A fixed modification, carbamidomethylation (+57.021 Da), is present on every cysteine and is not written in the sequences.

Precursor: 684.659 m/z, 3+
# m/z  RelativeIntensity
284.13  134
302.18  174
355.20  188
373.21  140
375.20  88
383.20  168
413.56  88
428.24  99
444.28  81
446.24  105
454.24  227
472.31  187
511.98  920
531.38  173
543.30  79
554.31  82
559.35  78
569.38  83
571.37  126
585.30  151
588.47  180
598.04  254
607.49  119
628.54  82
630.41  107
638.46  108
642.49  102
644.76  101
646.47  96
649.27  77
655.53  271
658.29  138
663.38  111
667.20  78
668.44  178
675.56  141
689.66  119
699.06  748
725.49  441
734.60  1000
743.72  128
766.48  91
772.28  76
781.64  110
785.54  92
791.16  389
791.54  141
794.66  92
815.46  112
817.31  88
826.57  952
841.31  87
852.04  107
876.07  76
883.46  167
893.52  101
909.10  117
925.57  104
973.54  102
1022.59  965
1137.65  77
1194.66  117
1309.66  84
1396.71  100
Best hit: EGDVALASDGDPVTGHGELGR [high, 99%]
Modified residues: none; Formula: C84H134N26O34; Monoisotopic mass: 2050.9556 Da; Intensity explained: 68%; Neutral mass: 2050.955 Da; Order taken from the database: E1-D3, V4-A5, V13-T14, G17-R21
Labelled peaks: b_3-H2O = 284.13, b_3 = 302.18, a_4 = 373.21, b_4-H2O = 383.20, a_5 = 444.28, b_5-H2O = 454.24, b_5 = 472.31, y_10^2 = 511.98, y_5 = 531.38, y_11^2 = 569.38, b_6 = 585.30, y_12^2 = 598.04, b_7-H2O = 638.46, y_13^2 or b_14-H2O^2 = 655.53, y_6 = 668.44, y_14^2 = 699.06, y_7 = 725.49, y_15^2 = 734.60, y_16^2 = 791.16, y_8 or y_17^2 = 826.57, y_18^2 = 876.07, y_9 = 925.57, y_10 = 1022.59, y_11 = 1137.65, y_12 = 1194.66, y_13 = 1309.66, y_14 = 1396.71

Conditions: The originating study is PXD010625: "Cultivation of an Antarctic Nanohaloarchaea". Experimental condition: run type: fraction series; organism: Candidatus Nanohaloarchaeum antarcticus with Halorubrum lacusprofundi (enrichment co-culture); material: cells (whole cell protein extract); extract: SDS-PAGE gel slice, in-gel trypsin digest; fraction: gel slice 95-175 kDa. Proteolytic enzyme: trypsin. The instrument was Orbitrap Fusion Lumos. Fragment m/z values are accurate only to about 0.5.